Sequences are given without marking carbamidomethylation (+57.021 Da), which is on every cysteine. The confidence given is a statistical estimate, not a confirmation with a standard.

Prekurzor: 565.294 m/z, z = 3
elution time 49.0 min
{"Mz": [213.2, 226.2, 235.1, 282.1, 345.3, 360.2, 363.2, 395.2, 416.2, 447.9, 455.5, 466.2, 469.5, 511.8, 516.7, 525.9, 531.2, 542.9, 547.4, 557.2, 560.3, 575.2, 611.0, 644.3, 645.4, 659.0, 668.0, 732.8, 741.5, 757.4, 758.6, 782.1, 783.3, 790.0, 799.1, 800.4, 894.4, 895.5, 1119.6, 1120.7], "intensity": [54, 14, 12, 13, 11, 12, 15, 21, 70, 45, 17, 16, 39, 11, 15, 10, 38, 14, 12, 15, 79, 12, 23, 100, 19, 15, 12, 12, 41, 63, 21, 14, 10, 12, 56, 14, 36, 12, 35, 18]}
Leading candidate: PDFNTPQHIIDAAVR
Confidence: 0.99
Lower-ranked matches: none
Matched intensity: 82% | Backbone bonds with an ion: 12 of 14 | From protein: Aspartate aminotransferase (aspB, P53001) | Location: 40-54 | Organism: Bacillus subtilis | Precursor neutral mass: 1692.860 Da | Order not shown by the fragments: A13-R15
Explained peaks:
y6 644.3
y10(2+) 560.3
y4 416.2
y7 757.4
y14(2+) 799.1
b2 213.2
y8(2+) 447.9
y13(2+) 741.5
b8(2+) 469.5
y5 531.2
y8 894.4
y10 1119.6
y11(2+) 611.0
y6 isotope 645.4
y10 isotope 1120.7
y12-18(2+) 659.0
b9-18(2+) 516.7
b5-18 557.2
y12(2+) 668.0
y14-18(2+) 790.0
b3 360.2
b5 575.2
y8 isotope 895.5
y3 345.3
y9(2+) 511.8
b9(2+) 525.9
b7-17 783.3

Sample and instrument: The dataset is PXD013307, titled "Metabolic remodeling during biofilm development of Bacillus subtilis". Organism: Bacillus subtilis subsp. subtilis NCIB 3610 = ATCC 6051 = DSM 10. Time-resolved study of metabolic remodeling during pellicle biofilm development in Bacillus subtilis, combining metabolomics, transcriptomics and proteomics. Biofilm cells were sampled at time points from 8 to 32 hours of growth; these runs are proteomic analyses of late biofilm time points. Sample details: strain: NCIB 3610; material: pellicle biofilm cells; time: 28 h. Protease: trypsin. The experiment used HCD for fragmentation. MS2 resolution: low (0.5 m/z tolerance).